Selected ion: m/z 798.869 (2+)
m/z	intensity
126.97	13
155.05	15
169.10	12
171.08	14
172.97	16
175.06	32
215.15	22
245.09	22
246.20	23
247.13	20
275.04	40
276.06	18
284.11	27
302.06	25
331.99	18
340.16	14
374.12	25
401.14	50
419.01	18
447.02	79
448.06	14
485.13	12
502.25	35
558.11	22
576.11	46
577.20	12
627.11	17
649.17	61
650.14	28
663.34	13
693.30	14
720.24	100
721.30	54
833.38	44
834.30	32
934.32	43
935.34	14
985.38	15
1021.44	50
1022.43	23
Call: (-17.03)-QYGDESTLAFQQAR (confidence 0.99)
Modifications: ammonia loss on the N-terminus
Formula: C69H101N19O25
Calculated mass: 1595.7216 Da
Share of listed intensity explained: 70%
Bonds covered: 12 of 13
From protein: Phosphatidylinositol 4-kinase alpha (Pi4ka, O08662)
Position in protein: 1917-1930
Species: Rattus norvegicus
Fragment ions: 175.06 (y1), 246.20 (y2), 275.04 (b2), 331.99 (b3), 374.12 (y3), 419.01 (a4), 447.02 (b4), 448.06 (b4 iso1), 485.13 (y4-NH3), 502.25 (y4), 558.11 (b5-H2O), 576.11 (b5), 577.20 (b5 iso1), 649.17 (y5), 650.14 (y5 iso1), 663.34 (b6), 720.24 (y6), 721.30 (y6 iso1), 833.38 (y7), 934.32 (y8), 935.34 (y8 iso1), 1021.44 (y9), 1022.43 (y9 iso1)

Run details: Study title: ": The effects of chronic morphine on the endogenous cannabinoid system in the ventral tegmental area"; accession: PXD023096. Biological source: Rattus norvegicus. Instrument = Orbitrap Fusion Lumos. Fragments were measured at unit resolution, so match them within 0.5 m/z.